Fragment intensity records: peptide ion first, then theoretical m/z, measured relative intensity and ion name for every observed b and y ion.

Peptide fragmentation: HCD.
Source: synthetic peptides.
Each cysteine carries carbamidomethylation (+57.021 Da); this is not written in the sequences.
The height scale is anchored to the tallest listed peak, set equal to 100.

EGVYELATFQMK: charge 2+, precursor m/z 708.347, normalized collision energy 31
147.113	32	y1
187.071	100	b2
278.153	17	y2
286.140	50	b3
406.212	28	y3
419.728	2	y7(2+)
449.203	21	b4
553.280	36	y4
578.246	7	b5
615.315	5	y10(2+)
654.328	30	y5
725.365	57	y6
762.367	6	b7
838.449	62	y7
863.415	1	b8
967.492	37	y8
1130.555	38	y9
1229.623	1	y10

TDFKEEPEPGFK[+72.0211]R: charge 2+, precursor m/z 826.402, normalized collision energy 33
175.119	7	y1
217.082	12	b2
364.150	8	b3
375.235	3	y2
451.740	1	y7(2+)
492.245	3	b4
522.303	1	y3
579.325	2	y4
621.288	15	b5
644.830	11	y10(2+)
676.378	43	y5
718.364	11	y11(2+)
750.330	15	b6
775.878	1	y12(2+)
805.420	3	y6
847.383	1	b7
902.473	100	y7
976.426	4	b8
1031.516	35	y8
1160.558	50	y9
1288.653	6	y10
1435.722	1	y11

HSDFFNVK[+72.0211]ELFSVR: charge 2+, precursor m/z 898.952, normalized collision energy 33
175.119	100	y1
225.098	58	b2
340.125	32	b3
508.288	15	y4
621.372	14	y5
950.531	33	y7
1049.599	23	y8
1163.642	51	y9
1310.710	31	y10
1457.779	19	y11
1572.806	32	y12
1659.838	28	y13

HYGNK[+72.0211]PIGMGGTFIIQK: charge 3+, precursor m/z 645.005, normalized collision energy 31
147.113	76	y1
275.171	11	y2
301.130	24	b2
324.708	2	y5(2+)
336.659	66	b5(2+)
385.185	39	b6(2+)
388.255	32	y3
441.727	11	b7(2+)
470.238	16	b8(2+)
472.194	12	b4
497.773	4	y9(2+)
501.340	6	y4
564.269	2	b10(2+)
582.826	3	y11(2+)
592.779	3	b11(2+)
631.352	8	y12(2+)
643.303	1	b12(2+)
648.408	15	y5
672.310	100	b5
749.456	6	y6
769.363	4	b6
806.477	11	y7
829.922	3	b15(2+)
863.499	41	y8
882.447	13	b7
939.468	32	b8
994.539	2	y9
1051.560	30	y10
1070.509	7	b9
1261.697	2	y12
1432.668	1	b13
1545.752	1	b14

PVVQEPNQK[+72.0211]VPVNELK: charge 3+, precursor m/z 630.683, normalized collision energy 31
147.113	22	y1
197.128	22	b2
260.197	8	y2
296.197	9	b3
350.205	15	y6(2+)
389.239	3	y3
399.740	2	y7(2+)
424.255	11	b4
503.282	15	y4
546.788	21	b9(2+)
553.298	34	b5
563.827	1	y9(2+)
596.322	1	b10(2+)
650.351	2	b6
669.375	2	y11(2+)
694.383	1	b12(2+)
699.404	100	y6
751.404	1	b13(2+)
764.394	6	b7
798.472	23	y7
872.467	1	b15(2+)
892.452	12	b8
998.588	5	y8
1092.568	6	b9
1191.637	1	b10
1240.690	1	y10

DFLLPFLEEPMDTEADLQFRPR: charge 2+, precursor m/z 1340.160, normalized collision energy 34
175.119	19	y1
263.103	100	b2
272.172	21	y2
376.187	74	b3
489.271	14	b4
733.392	7	b6
788.383	45	y13(2+)
816.484	51	y6
852.904	10	y14(2+)
973.967	7	y16(2+)
1002.548	7	y8
1096.028	27	y18(2+)
1104.561	7	b9
1152.570	9	y19(2+)
1232.638	45	y10
1282.646	21	y21(2+)
1332.654	14	b11
1575.758	12	y13

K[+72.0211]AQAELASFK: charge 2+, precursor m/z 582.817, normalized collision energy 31
147.113	54	y1
272.160	100	b2
294.181	20	y2
381.213	34	y3
392.714	4	b7(2+)
400.219	43	b3
447.240	7	y8(2+)
452.250	35	y4
471.256	8	b4
565.334	72	y5
600.299	13	b5
694.377	29	y6
713.383	1	b6
765.414	64	y7
784.420	3	b7
871.452	4	b8
893.473	81	y8
964.510	62	y9
1018.520	1	b9

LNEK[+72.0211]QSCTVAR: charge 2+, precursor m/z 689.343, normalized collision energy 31
175.119	100	y1
228.134	100	b2
246.156	59	y2
345.224	33	y3
357.177	55	b3
446.272	49	y4
466.711	1	b7(2+)
557.293	21	b4
685.352	8	b5
1150.552	1	y9
1264.595	1	y10

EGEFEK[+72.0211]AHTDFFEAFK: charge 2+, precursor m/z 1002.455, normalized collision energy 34
147.113	77	y1
187.071	29	b2
294.181	100	y2
316.114	49	b3
365.218	60	y3
463.182	15	b4
494.261	23	y4
571.269	9	y9(2+)
592.225	7	b5
641.329	23	y5
706.846	9	y11(2+)
788.398	36	y6
792.341	7	b6
844.901	6	y13(2+)
863.378	10	b7
903.425	14	y7
1000.437	17	b8
1004.472	50	y8
1101.485	10	b9
1141.531	56	y9
1212.568	46	y10
1216.512	21	b10
1363.580	14	b11
1412.684	20	y11
1510.649	15	b12
1541.727	13	y12
1688.796	6	y13
1710.728	9	b14

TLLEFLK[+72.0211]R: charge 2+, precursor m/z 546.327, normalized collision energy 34
175.119	19	y1
215.139	59	b2
328.223	6	b3
375.235	9	y2
439.261	2	y6(2+)
488.319	14	y3
635.388	53	y4
764.430	61	y5
877.514	100	y6
990.598	3	y7

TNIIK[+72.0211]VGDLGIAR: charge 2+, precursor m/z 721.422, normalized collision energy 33
175.119	90	y1
216.098	71	b2
329.182	55	b3
416.262	40	y4
701.394	73	y7
800.462	70	y8
913.499	100	b8
1083.604	82	b10